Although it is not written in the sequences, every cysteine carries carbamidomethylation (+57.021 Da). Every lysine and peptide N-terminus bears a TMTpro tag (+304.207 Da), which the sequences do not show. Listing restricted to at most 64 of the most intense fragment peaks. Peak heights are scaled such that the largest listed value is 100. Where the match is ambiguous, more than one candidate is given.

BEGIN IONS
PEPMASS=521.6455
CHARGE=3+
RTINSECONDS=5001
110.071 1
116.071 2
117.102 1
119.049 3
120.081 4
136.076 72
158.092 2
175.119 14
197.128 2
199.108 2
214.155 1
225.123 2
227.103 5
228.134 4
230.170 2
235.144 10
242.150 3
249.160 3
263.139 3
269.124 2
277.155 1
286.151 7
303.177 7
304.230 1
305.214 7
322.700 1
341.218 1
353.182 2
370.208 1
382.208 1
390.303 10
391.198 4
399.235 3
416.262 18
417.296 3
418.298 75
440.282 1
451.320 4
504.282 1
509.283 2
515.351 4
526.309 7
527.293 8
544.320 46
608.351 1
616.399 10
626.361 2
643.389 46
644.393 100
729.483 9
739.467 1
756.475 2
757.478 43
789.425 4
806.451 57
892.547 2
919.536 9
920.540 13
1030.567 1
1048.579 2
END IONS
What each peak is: 175.12 y1 +R | 303.18 y2 +Q | 416.26 y3 +L | 544.32 y4 +Q | 643.39 y5 +V | 806.45 y6 +Y | 919.54 y7 +I | 1048.58 y8 +E | 418.30 b1 +L | 515.35 b2 +P | 644.39 b3 +E | 757.48 b4 +I | 920.54 b5 +Y | 158.09 y1-NH3 | 286.15 y2-NH3 | 399.24 y3-NH3 | 526.31 y4-H2O | 527.29 y4-NH3 | 626.36 y5-NH3 | 789.43 y6-NH3 | 1030.57 y8-H2O | 739.47 b4-H2O | 390.30 a1 | 616.40 a3 | 729.48 a4 | 892.55 a5 | 199.11 int PE-CO | 214.16 int QL-CO | 227.10 int PE | 228.13 int VQ | 235.14 int YV-CO | 242.15 int QL | 249.16 int IY-CO | 263.14 int YV | 277.16 int IY | 341.22 int VQL | 370.21 int QLQ | 391.20 int YVQ | 504.28 int IYVQ | 136.08 imm. Y | 305.21 tag ion
Top candidate: LPEIYVQLQR, probability 0.99
Calculated mass: 1561.9153 Da; Error: -0.4 ppm; Cleavages seen: 9 of 9; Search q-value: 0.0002; Species: Rattus norvegicus

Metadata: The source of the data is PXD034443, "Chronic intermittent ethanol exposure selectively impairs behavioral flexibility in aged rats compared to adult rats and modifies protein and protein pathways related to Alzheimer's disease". Organism: Rattus norvegicus. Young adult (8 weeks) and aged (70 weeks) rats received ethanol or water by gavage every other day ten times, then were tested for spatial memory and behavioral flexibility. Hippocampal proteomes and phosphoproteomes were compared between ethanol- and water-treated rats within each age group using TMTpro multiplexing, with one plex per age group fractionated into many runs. Conditions of this sample: material: hippocampus; time: young adult (8 weeks old at start); tmt mix: ethanol gavage and water gavage rats; fraction: 10. The enzyme used for digestion was trypsin. Acquisition was done on Q Exactive HF.